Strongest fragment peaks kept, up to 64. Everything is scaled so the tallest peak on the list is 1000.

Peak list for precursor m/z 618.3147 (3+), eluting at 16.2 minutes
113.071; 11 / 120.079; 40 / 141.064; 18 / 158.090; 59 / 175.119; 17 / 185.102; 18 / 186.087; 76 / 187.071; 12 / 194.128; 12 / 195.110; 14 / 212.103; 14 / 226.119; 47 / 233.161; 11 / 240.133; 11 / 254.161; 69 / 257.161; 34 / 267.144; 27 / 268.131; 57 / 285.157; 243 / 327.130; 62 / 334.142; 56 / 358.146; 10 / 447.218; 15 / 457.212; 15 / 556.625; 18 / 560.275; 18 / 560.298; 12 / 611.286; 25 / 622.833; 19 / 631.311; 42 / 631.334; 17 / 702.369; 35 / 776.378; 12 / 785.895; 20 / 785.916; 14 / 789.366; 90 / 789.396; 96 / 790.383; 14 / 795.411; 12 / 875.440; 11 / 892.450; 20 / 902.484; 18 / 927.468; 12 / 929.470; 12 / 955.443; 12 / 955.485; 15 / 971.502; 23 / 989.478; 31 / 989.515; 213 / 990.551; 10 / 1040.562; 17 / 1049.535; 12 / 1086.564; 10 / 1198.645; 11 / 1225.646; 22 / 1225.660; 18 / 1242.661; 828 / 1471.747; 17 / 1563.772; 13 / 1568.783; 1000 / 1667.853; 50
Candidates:
1) NAVPNDPRPPM(+31.99)VTSGLR [50%]
Neutral mass: 1851.922 Da
Interpreted peaks:
y1+: 175.119
y7+: 795.411
y8+: 892.450
y9+: 989.515
y11+: 1242.661
y13+: 1471.747
y14+: 1568.783
y15+: 1667.853
y15+++: 556.625
b2+: 186.087
b3+: 285.157
b6+: 611.286
y8-NH3+: 875.440
y9-H2O+: 971.502
y11-NH3+: 1225.646
y14-NH3++: 776.378
b3-H2O+: 267.144
b3-NH3+: 268.131
a2+: 158.090
a3+: 257.161
int. PP: 195.110
int. PN: 212.103
int. PR: 254.161
int. PND: 327.130
int. PPM(+31.99): 358.146
int. PPM(+31.99)V: 457.212

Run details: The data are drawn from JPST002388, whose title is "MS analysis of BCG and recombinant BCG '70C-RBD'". Conditions of this sample: organism: Mycobacterium bovis BCG; medium: Sauton medium; extract: SDS-PAGE gel band, in-gel trypsin digest. Enzyme: trypsin. Data acquired on TripleTOF 5600.